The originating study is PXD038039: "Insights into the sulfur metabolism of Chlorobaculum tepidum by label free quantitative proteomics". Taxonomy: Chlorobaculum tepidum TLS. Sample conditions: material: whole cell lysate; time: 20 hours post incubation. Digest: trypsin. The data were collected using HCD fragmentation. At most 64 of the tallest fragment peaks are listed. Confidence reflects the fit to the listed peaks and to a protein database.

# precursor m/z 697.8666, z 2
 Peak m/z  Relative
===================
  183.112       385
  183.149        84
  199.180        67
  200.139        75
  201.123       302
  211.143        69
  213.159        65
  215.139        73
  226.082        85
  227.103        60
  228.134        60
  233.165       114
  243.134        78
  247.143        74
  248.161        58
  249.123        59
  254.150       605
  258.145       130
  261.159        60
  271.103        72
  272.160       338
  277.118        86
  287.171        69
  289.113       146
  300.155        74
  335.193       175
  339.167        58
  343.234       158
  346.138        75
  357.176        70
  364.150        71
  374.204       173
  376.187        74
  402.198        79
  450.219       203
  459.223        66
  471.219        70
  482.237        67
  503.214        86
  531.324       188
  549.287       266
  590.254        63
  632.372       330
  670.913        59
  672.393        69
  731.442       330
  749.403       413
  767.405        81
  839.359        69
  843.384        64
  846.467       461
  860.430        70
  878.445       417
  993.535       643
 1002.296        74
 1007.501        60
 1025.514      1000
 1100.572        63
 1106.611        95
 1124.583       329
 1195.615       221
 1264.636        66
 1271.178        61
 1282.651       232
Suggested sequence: SSGGLFDVTSGVLR [highly likely]
PTMs: none | Calculated mass: 1393.7201 Da | Precursor mass error: -1.1 ppm | Matched intensity: 25% | Source protein: FAD:protein FMN transferase (CT1074, Q8KDH6) | Position in protein: 83-96 | Taxon: Chlorobaculum tepidum | Residues the ladder does not order: S1-G4, S10-R14
Peak assignments: 531.324 is y5, 632.372 is y6, 731.442 is y7, 846.467 is y8, 993.535 is y9, 1106.611 is y10, 289.113 is b4, 402.198 is b5, 271.103 is b4-H2O, 374.204 is a5, 228.134 is int. GGL, 376.187 is int. LFD
Apparently also in the isolation window: ISAVFESIVDSTK, charge 2, m/z 698.37; its peaks: 201.123 is b2, 248.161 is y2, 272.160 is b3, 335.193 is y3, 450.219 is y4, 549.287 is y5, 749.403 is y7, 878.445 is y8, 1025.514 is y9, 1124.583 is y10, 1195.615 is y11, 1282.651 is y12